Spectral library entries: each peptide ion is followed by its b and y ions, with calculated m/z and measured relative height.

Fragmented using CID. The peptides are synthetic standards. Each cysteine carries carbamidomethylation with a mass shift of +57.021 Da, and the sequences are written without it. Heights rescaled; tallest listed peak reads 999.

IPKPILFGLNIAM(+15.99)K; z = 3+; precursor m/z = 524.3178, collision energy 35
147.113/4 = y1
170.123/31 = b3++
183.096/134 = y3++
211.144/107 = b2
275.192/60 = b5++
294.148/171 = y2
331.734/87 = b6++
339.239/75 = b3
353.202/136 = y6++
365.185/324 = y3
381.713/225 = y7++
405.268/573 = b7++
433.779/206 = b8++
436.292/69 = b4
455.247/750 = y8++
478.269/388 = y4
490.321/592 = b9++
511.789/691 = y9++
547.342/258 = b10++
549.376/136 = b5
568.331/82 = y10++
592.312/695 = y5
603.884/221 = b11++
616.857/114 = y11++
639.403/284 = b12++
662.460/461 = b6
680.905/302 = y12++
705.396/286 = y6
712.920/373 = b13++
729.431/999 = y13++
762.418/567 = y7
809.528/177 = b7
866.550/152 = b8
909.486/147 = y8
979.634/44 = b9
1093.677/19 = b10
1277.798/7 = b12

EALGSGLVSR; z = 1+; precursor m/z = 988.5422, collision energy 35
314.171/5 = b3
361.219/26 = y3
371.193/11 = b4
458.225/11 = b5
474.303/22 = y4
515.246/41 = b6
531.325/58 = y5
618.357/47 = y6
628.330/56 = b7
675.378/96 = y7
727.398/43 = b8
788.462/86 = y8
814.430/15 = b9
859.500/999 = y9

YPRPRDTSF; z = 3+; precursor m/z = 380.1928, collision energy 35
166.086/166 = y1
209.116/1 = b3++
253.118/9 = y2
257.642/1 = b4++
261.123/3 = b2
313.151/3 = y5++
335.693/5 = b5++
354.166/11 = y3
393.206/38 = b6++
417.224/1 = b3
439.728/24 = y7++
443.730/39 = b7++
487.246/999 = b8++
488.254/376 = y8++
514.277/1 = b4
625.294/1 = y5
722.347/1 = y6

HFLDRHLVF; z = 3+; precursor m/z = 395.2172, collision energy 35
143.071/2 = b2++
166.086/351 = y1
257.126/10 = b4++
258.152/6 = y4++
265.155/67 = y2
285.135/31 = b2
335.177/10 = b5++
336.203/48 = y5++
378.239/45 = y3
398.219/1 = b3
403.706/84 = b6++
450.259/12 = y7++
460.248/659 = b7++
509.783/999 = b8++
513.246/43 = b4
515.298/10 = y4
523.793/26 = y8++
669.347/3 = b5
671.399/1 = y5
806.406/3 = b6
899.510/1 = y7
919.490/1 = b7

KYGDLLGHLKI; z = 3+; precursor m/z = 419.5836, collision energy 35
132.102/28 = y1
175.097/1 = b3++
187.144/1 = y3++
232.611/3 = b4++
255.674/80 = y4++
260.197/49 = y2
284.184/113 = y5++
289.153/4 = b5++
292.166/10 = b2
340.726/82 = y6++
345.695/6 = b6++
349.187/6 = b3
373.281/85 = y3
374.205/28 = b7++
397.268/222 = y7++
442.735/59 = b8++
454.782/18 = y8++
464.214/104 = b4
483.293/184 = y9++
499.277/113 = b9++
510.340/56 = y4
564.824/999 = y10++
567.361/301 = y5
577.298/162 = b5
680.445/56 = y6
690.382/28 = b6
747.404/22 = b7
793.529/11 = y7
884.462/10 = b8
908.556/6 = y8
965.578/6 = y9
997.547/27 = b9

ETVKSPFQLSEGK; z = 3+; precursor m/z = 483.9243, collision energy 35
147.113/4 = y1
167.092/1 = y3++
204.134/52 = y2
210.608/17 = y4++
231.098/11 = b2
267.150/143 = y5++
273.150/1 = b5++
330.166/5 = b3
331.179/304 = y6++
333.177/75 = y3
395.211/224 = b7++
404.714/17 = y7++
420.209/562 = y4
453.240/54 = y8++
458.261/7 = b4
459.240/14 = b8++
496.756/148 = y9++
515.782/18 = b9++
533.293/999 = y5
545.293/5 = b5
559.298/4 = b10++
560.803/202 = y10++
610.338/120 = y11++
623.819/20 = b11++
642.346/2 = b6
652.330/5 = b12++
661.352/530 = y6
789.414/15 = b7
808.420/14 = y7
905.473/1 = y8
917.473/3 = b8
992.505/1 = y9
1030.557/1 = b9

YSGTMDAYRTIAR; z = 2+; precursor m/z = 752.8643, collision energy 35
246.156/40 = y2
251.103/30 = b2
308.124/24 = b3
359.240/71 = y3
390.230/28 = y6++
409.172/64 = b4
425.748/999 = y7++
460.288/143 = y4
483.262/88 = y8++
523.224/27 = b9++
540.212/59 = b5
548.782/48 = y9++
573.748/69 = b10++
599.306/129 = y10++
616.389/57 = y5
627.817/228 = y11++
630.290/128 = b11++
655.239/123 = b6
671.333/106 = y12++
726.276/115 = b7
779.452/38 = y6
850.489/211 = y7
889.340/11 = b8
965.516/41 = y8
1045.441/94 = b9
1096.557/20 = y9
1146.488/31 = b10
1197.604/2 = y10
1254.626/4 = y11
1259.573/72 = b11
1330.610/214 = b12

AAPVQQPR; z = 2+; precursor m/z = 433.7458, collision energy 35
143.081/6 = b2
175.119/1 = y1
240.134/4 = b3
264.648/1 = y4++
272.172/19 = y2
314.182/1 = y5++
339.203/12 = b4
362.709/999 = y6++
398.227/6 = y7++
400.230/19 = y3
467.261/10 = b5
528.289/33 = y4
595.320/16 = b6
627.357/7 = y5
692.373/1 = b7
724.410/35 = y6
795.447/1 = y7

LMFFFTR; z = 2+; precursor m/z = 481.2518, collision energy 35
175.119/33 = y1
245.132/296 = b2
276.167/18 = y2
359.190/67 = y5++
392.200/84 = b3
423.235/113 = y3
424.710/52 = y6++
539.269/36 = b4
570.303/157 = y4
686.337/26 = b5
717.372/999 = y5
787.385/20 = b6
848.412/39 = y6

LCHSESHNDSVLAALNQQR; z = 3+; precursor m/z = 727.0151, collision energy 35
273.143/11 = y4++
274.122/21 = b2
303.178/68 = y2
314.131/23 = b5++
365.204/41 = y6++
411.181/52 = b3
426.177/31 = b7++
431.236/112 = y3
457.264/70 = y8++
483.198/85 = b8++
498.213/64 = b4
506.799/57 = y9++
540.712/83 = b9++
545.279/515 = y4
550.315/15 = y10++
584.228/77 = b10++
627.255/80 = b5
633.762/646 = b11++
658.363/431 = y5
664.849/41 = y12++
690.304/635 = b12++
729.400/14 = y6
733.379/3 = y13++
761.341/999 = b14++
776.895/50 = y14++
800.437/342 = y7
817.883/758 = b15++
841.416/77 = y15++
851.346/23 = b7
874.905/259 = b16++
913.521/252 = y8
938.934/185 = b17++
953.462/161 = y17++
965.389/55 = b8
1002.963/197 = b18++
1012.590/43 = y9
1033.477/33 = y18++
1080.416/32 = b9
1099.622/30 = y10
1167.448/45 = b10
1214.649/36 = y11
1266.517/75 = b11
1450.638/4 = b13

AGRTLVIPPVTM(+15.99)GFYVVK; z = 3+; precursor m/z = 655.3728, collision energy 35
246.181/7 = y2
250.153/2 = b5++
285.167/4 = b3
328.194/2 = y5++
345.250/6 = y3
356.229/19 = b7++
356.705/19 = y6++
386.215/4 = b4
404.756/46 = b8++
430.223/4 = y7++
453.282/17 = b9++
480.747/42 = y8++
499.299/12 = b5
502.816/42 = b10++
508.313/19 = y4
530.281/8 = y9++
553.340/33 = b11++
578.807/15 = y10++
598.367/47 = b6
626.858/27 = b12++
627.334/999 = y11++
683.876/33 = y12++
711.451/447 = b7
712.403/203 = y6
728.903/18 = b14++
733.410/8 = y13++
808.504/16 = b8
810.434/32 = b15++
840.476/9 = y15++
859.969/41 = b16++
905.557/4 = b9
909.503/68 = b17++
918.526/12 = y16++
960.486/32 = y8
1004.625/17 = b10
1059.554/8 = y9
1105.673/2 = b11
1156.607/24 = y10
1253.660/16 = y11
1309.730/1 = b13
1366.744/1 = y12

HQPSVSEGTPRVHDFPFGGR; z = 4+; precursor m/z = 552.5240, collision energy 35
175.119/18 = y1
182.092/1 = b3++
218.619/11 = y4++
225.608/13 = b4++
232.140/9 = y2
266.125/306 = b2
267.145/434 = y5++
275.143/14 = b5++
289.162/99 = y3
311.484/4 = y8+++
318.659/23 = b6++
340.679/107 = y6++
344.507/12 = y9+++
363.178/28 = b3
383.180/18 = b7++
392.863/12 = b11+++
398.193/16 = y7++
411.691/36 = b8++
425.886/25 = b12+++
428.891/42 = y11+++
436.230/217 = y4
450.210/54 = b4
462.215/99 = b9++
462.574/99 = y12+++
466.722/44 = y8++
471.573/84 = b13+++
481.581/163 = y13+++
509.915/999 = b14+++
516.257/54 = y9++
524.595/148 = y14+++
533.283/956 = y5
558.938/61 = b15+++
594.307/10 = y10++
615.639/38 = y17+++
636.310/88 = b6
638.326/186 = b12++
640.311/60 = b17+++
642.833/318 = y11++
659.318/11 = b18+++
680.352/211 = y6
690.677/53 = y19+++
693.357/123 = y12++
706.855/185 = b13++
721.868/422 = y13++
764.369/441 = b14++
765.353/125 = b7
786.389/166 = y14++
795.378/45 = y7
822.374/80 = b8
829.905/207 = y15++
837.903/538 = b15++
879.440/74 = y16++
886.429/9 = b16++
922.956/22 = y17++
923.422/46 = b9
932.437/2 = y8
971.482/3 = y18++
988.474/1 = b18++
1020.474/2 = b10
1031.506/1 = y9
1275.644/1 = b12
1284.660/1 = y11
1412.703/3 = b13

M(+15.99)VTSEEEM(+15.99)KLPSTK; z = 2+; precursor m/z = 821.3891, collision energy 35
247.111/27 = b2
248.160/44 = y2
335.193/72 = y3
348.159/43 = b3
432.245/854 = y4
435.191/12 = b4
475.255/12 = y8++
539.776/12 = y9++
545.329/210 = y5
549.228/35 = b9++
564.233/34 = b5
604.297/35 = y10++
647.813/86 = y11++
654.297/38 = b11++
673.424/97 = y6
693.276/999 = b6
697.813/36 = b12++
698.337/332 = y12++
747.871/69 = y13++
949.502/122 = y8
969.354/55 = b8
1078.545/179 = y9
1097.449/111 = b9
1207.588/55 = y10
1210.533/589 = b10
1294.620/105 = y11
1307.586/14 = b11
1394.618/19 = b12
1395.667/126 = y12
1494.736/15 = y13
1495.666/24 = b13